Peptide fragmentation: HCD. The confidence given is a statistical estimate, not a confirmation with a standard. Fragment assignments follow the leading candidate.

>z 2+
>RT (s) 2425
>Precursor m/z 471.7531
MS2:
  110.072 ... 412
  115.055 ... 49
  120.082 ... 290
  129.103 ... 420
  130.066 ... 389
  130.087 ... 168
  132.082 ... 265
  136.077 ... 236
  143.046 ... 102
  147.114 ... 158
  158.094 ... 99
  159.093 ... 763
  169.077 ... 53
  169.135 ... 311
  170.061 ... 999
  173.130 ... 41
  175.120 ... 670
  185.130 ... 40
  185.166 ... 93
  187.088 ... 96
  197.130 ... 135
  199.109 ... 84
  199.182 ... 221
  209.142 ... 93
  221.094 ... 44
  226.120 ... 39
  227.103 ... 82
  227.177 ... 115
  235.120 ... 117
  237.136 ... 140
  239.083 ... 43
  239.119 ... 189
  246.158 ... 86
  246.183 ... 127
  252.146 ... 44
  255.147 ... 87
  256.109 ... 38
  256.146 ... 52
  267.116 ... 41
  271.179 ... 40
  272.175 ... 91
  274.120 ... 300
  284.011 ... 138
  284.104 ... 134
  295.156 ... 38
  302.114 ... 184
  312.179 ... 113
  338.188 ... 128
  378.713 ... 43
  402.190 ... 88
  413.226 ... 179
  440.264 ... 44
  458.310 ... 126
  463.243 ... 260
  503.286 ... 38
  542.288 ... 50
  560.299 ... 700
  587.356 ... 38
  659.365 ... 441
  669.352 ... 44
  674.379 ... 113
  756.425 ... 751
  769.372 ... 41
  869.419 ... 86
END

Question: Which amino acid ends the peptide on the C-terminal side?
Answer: Arginine, written R.

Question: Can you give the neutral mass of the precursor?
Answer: In daltons, 941.492, from (m/z − 1.00728) × 2.

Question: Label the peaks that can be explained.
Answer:
110.072: immonium H
120.082: immonium F
158.094: y1-NH3+
159.093: immonium W
169.135: internal PV-CO
175.120: y1+
197.130: internal PV
256.146: a2+
295.156: y2-NH3+
312.179: y2+
378.713: y6++
413.226: y3+
463.243: prec-NH3++
542.288: y4-H2O+
560.299: y4+
659.365: y5+
756.425: y6+

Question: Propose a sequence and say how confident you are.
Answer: {"WPVFTHR": "secure"}